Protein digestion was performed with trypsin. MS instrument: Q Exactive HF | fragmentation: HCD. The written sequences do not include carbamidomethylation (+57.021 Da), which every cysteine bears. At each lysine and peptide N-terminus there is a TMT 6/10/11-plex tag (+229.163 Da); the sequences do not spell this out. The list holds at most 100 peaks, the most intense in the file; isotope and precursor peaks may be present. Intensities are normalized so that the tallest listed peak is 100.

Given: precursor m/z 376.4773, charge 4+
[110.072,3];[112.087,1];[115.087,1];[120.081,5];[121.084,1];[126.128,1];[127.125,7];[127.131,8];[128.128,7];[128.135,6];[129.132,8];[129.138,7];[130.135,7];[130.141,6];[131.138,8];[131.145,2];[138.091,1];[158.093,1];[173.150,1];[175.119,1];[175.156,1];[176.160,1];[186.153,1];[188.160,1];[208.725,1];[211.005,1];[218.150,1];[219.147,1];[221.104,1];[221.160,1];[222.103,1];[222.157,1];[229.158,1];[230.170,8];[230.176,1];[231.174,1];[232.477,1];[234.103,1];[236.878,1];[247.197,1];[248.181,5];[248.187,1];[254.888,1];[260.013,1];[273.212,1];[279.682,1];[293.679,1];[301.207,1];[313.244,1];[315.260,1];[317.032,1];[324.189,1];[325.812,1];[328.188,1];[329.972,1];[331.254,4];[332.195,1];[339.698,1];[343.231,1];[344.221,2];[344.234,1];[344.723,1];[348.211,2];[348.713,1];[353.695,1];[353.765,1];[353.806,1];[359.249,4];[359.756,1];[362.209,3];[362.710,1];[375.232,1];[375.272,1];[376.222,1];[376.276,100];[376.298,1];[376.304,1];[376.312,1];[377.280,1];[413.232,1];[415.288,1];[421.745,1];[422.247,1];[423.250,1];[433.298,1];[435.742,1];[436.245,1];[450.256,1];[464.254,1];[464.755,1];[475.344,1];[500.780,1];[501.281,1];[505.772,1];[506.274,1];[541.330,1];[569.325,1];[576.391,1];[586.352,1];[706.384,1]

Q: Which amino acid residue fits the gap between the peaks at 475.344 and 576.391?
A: The gap comes to 101.047. The residue that fits is threonine (T), residue mass 101.048.

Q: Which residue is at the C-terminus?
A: K = lysine.

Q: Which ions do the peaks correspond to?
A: 475.344 y2 | 576.391 y3 | 301.207 b1 | 229.158 b2++ | 586.352 b3 | 293.679 b3++ | 362.209 b4++ | 435.742 b5++ | 464.254 b6++ | 359.249 y1-NH3 | 569.325 b3-NH3 | 706.384 b4-NH3 | 353.695 b4-NH3++ | 505.772 b7-H2O++ | 273.212 a1 | 110.072 immonium H | 112.087 immonium R-NH3 | 120.081 immonium F | 230.170 whole tag | 126.128 reporter | 127.125 reporter | 127.131 reporter | 128.128 reporter | 128.135 reporter | 129.132 reporter | 129.138 reporter | 130.135 reporter | 130.141 reporter | 131.138 reporter | 131.145 reporter | 121.084 immonium F iso1 | 231.174 whole tag iso1 | 362.710 b4++ iso1 | 436.245 b5++ iso1 | 464.755 b6++ iso1 | 506.274 b7-H2O++ iso1

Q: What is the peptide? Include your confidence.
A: {"AREHFGTVK": "99%"}

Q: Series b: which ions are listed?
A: b1, b2, b3, b4, b5 and b6.

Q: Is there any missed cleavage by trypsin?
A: Missed cleavage count: 1; located after R2.

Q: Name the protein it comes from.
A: Translin (TSN, Q15631), residues 61 to 69.

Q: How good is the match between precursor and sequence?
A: Referenced to the computed m/z of 376.4765, the error is +2.0 ppm.